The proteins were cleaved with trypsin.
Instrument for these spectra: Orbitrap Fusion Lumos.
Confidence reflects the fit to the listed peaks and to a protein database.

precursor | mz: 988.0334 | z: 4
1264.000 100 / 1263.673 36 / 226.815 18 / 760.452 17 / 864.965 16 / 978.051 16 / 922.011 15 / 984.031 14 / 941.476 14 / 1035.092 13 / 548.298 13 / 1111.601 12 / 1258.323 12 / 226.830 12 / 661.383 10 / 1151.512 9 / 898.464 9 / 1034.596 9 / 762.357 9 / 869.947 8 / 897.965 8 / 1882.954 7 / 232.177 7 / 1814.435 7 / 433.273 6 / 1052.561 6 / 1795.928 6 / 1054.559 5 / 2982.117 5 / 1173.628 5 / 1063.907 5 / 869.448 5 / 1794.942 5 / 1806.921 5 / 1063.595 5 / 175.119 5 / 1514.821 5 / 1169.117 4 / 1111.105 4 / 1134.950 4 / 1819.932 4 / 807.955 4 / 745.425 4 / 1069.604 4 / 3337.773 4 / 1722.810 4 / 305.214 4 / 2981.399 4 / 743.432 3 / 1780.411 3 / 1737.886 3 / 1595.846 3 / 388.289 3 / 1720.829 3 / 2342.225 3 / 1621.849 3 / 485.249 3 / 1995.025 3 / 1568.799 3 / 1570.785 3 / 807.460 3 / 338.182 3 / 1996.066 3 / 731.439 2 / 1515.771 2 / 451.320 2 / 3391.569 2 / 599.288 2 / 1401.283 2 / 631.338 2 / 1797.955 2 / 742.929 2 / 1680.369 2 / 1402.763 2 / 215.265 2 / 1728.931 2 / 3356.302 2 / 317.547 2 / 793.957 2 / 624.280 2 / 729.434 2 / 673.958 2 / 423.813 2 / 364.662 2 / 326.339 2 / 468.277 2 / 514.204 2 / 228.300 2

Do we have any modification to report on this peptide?
Yes - a TMTpro tag on the N-terminus, a TMTpro tag on K7 and a TMTpro tag on K17.

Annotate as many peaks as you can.
175.119 y1 +R
338.182 y2 +Y
485.249 y3 +F
599.288 y4 +N
762.357 y5 +Y
1151.512 y8 +YPE
1737.886 y11 +PGK[TMTpro]
869.448 y11++
897.965 y12++ +G
941.476 y13++ +S
1995.025 y14 +I
1054.559 y15++ +L
1111.105 y16++ +L
1063.907 y21+++
433.273 b1 +[TMTpro]-Q
548.298 b2 +D
661.383 b3 +L
760.452 b4 +V
1052.561 b6 +YE
742.929 b7++ +K[TMTpro]
807.460 b8++ +E
1728.931 b9 +D
864.965 b9++
978.051 b11++ +LL
1034.596 b12++ +I
743.432 b4-NH3
1069.604 b13-NH3++
1797.955 b23-NH3++
305.214 tag ion
807.955 b8++ isotope
869.947 y11++ isotope
898.464 y12++ isotope
1035.092 b12++ isotope

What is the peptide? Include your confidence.
  [TMTpro]-QDLVYEK[TMTpro]EDLLISGPGK[TMTpro]YPEYNFYR [almost certain]